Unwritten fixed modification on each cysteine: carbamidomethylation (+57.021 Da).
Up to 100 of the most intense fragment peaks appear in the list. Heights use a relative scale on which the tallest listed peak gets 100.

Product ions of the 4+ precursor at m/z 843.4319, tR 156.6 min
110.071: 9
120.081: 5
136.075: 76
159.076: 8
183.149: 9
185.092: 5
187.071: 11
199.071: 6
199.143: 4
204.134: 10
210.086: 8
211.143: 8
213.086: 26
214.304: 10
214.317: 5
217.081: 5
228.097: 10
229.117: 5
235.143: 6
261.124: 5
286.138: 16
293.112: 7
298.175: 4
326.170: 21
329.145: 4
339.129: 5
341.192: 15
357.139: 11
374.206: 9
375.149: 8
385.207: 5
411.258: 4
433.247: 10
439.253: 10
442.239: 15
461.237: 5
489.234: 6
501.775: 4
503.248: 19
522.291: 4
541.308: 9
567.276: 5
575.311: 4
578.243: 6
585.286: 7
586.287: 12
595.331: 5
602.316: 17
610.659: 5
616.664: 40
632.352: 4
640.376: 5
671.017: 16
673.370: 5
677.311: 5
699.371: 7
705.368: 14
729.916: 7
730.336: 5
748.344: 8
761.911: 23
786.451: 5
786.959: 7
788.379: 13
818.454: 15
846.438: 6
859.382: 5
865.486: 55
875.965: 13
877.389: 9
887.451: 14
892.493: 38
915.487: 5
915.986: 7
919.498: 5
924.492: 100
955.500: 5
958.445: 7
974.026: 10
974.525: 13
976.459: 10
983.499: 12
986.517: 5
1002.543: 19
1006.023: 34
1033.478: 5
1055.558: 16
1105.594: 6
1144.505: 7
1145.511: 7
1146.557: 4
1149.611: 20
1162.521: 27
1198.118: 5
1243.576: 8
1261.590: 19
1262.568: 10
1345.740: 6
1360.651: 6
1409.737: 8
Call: ASSEPIYEVGEVVYPDIIMIYHPQVVTHGK
Match confidence: high
Not ruled out: none
Mods: none; Chemical formula: C155H236N36O46S; Monoisotopic mass: 3369.6955 Da; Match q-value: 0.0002; Measured neutral mass: 3369.698 Da
Fragment annotation: 204.134 [y2]; 341.192 [y3]; 442.239 [y4]; 541.308 [y5]; 640.376 [y6]; 865.486 [y8]; 433.247 [y8++]; 1002.543 [y9]; 501.775 [y9++]; 1409.737 [y12]; 705.368 [y12++]; 761.911 [y13++]; 818.454 [y14++]; 875.965 [y15++]; 924.492 [y16++]; 616.664 [y16+++]; 1006.023 [y17++]; 671.017 [y17+++]; 1055.558 [y18++]; 1198.118 [y21++]; 159.076 [b2]; 375.149 [b4]; 585.286 [b6]; 748.344 [b7]; 877.389 [b8]; 976.459 [b9]; 1033.478 [b10]; 1162.521 [b11]; 1261.590 [b12]; 1360.651 [b13]; 915.487 [y16-H2O++]; 915.986 [y16-NH3++]; 228.097 [b3-H2O]; 357.139 [b4-H2O]; 567.276 [b6-H2O]; 730.336 [b7-H2O]; 859.382 [b8-H2O]; 958.445 [b9-H2O]; 1144.505 [b11-H2O]; 1243.576 [b12-H2O]; 183.149 [internal-PI-CO]; 185.092 [internal-PD-CO]; 187.071 [internal-GE]; 199.071 [internal-SE-H2O]; 199.143 [internal-VV]; 211.143 [internal-PI]; 213.086 [internal-PD]; 217.081 [internal-SE]; 229.117 [internal-EV]; 261.124 [internal-YP]; 286.138 [internal-EVG]; 293.112 [internal-YE]; 326.170 [internal-PDI]; 374.206 [internal-PIY]; 385.207 [internal-VGEV]; 439.253 [internal-PDII]; 489.234 [internal-YPDI]; 503.248 [internal-EPIY]; 602.316 [internal-PIYEV]; 110.071 [Imm-H]; 136.075 [Imm-Y]; 1145.511 [b11-H2O iso1]

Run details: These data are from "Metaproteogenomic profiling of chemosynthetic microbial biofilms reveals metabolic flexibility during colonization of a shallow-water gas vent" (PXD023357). Experimental condition: organism: microbial mat metagenome (Epsilon- and Gammaproteobacteria); material: filamentous microbial biofilm; setting: shallow-water marine gas vent, about 3 m depth; extract: total protein, Laemmli buffer and urea, in-gel trypsin digest; method: label-free nanoLC-MS/MS, C18, Q Exactive HF, data-dependent acquisition. Protein digestion was performed with trypsin.